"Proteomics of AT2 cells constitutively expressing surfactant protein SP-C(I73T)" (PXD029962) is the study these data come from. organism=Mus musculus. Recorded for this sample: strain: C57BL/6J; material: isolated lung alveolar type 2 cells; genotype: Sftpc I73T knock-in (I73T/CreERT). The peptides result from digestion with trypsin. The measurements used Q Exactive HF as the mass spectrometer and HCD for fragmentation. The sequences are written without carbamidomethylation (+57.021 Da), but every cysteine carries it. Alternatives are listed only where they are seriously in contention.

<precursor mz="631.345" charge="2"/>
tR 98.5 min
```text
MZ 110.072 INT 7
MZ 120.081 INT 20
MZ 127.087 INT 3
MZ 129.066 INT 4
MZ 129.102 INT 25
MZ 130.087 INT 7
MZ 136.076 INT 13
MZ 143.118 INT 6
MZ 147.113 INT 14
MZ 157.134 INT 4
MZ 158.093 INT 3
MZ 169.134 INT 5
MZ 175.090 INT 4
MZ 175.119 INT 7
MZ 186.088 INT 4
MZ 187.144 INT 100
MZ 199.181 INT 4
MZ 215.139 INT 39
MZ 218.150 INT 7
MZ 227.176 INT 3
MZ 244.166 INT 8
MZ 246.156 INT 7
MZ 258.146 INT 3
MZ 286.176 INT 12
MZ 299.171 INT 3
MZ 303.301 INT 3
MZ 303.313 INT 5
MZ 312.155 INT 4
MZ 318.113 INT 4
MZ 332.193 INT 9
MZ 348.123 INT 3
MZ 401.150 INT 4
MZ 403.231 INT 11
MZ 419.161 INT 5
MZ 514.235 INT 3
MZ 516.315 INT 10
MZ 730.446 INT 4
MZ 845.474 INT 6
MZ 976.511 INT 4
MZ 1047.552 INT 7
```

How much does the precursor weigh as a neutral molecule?
From (m/z − 1.00728) × 2 we get 1260.675 Da.

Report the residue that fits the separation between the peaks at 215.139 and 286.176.
That is a gap of 71.037, so it matches alanine (A) (residue mass 71.037).

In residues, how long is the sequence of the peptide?
A total of 12 residues.

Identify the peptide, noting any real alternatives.
TLAMDTILANAK, 99%

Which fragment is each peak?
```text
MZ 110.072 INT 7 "unknown"
MZ 120.081 INT 20 "unknown"
MZ 127.087 INT 3 "unknown"
MZ 129.066 INT 4 "unknown"
MZ 129.102 INT 25 "y1-H2O"
MZ 130.087 INT 7 "y1-NH3"
MZ 136.076 INT 13 "unknown"
MZ 143.118 INT 6 "unknown"
MZ 147.113 INT 14 "y1"
MZ 157.134 INT 4 "unknown"
MZ 158.093 INT 3 "int AN-CO"
MZ 169.134 INT 5 "unknown"
MZ 175.090 INT 4 "unknown"
MZ 175.119 INT 7 "unknown"
MZ 186.088 INT 4 "int AN"
MZ 187.144 INT 100 "a2"
MZ 199.181 INT 4 "int IL-CO"
MZ 215.139 INT 39 "b2"
MZ 218.150 INT 7 "y2"
MZ 227.176 INT 3 "int IL"
MZ 244.166 INT 8 "unknown"
MZ 246.156 INT 7 "unknown"
MZ 258.146 INT 3 "unknown"
MZ 286.176 INT 12 "b3"
MZ 299.171 INT 3 "int LAN"
MZ 303.301 INT 3 "unknown"
MZ 303.313 INT 5 "unknown"
MZ 312.155 INT 4 "unknown"
MZ 318.113 INT 4 "int AMD"
MZ 332.193 INT 9 "y3"
MZ 348.123 INT 3 "int MDT"
MZ 401.150 INT 4 "unknown"
MZ 403.231 INT 11 "y4"
MZ 419.161 INT 5 "int AMDT"
MZ 514.235 INT 3 "b5-H2O"
MZ 516.315 INT 10 "y5"
MZ 730.446 INT 4 "y7"
MZ 845.474 INT 6 "y8"
MZ 976.511 INT 4 "y9"
MZ 1047.552 INT 7 "y10"
```

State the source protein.
Glucosamine-6-phosphate deaminase 2 (Gnpda2, Q9CRC9), residues 161 to 172.

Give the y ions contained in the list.
y1, y2, y3, y4, y5, y7, y8, y9 and y10.

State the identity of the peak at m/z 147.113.
What appears at m/z 147.113 is y1, namely the last residue (K), charge 1+.

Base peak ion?
m/z 187.144 corresponds to a2, i.e. the first 2 residues (TL), charge 1+, minus CO.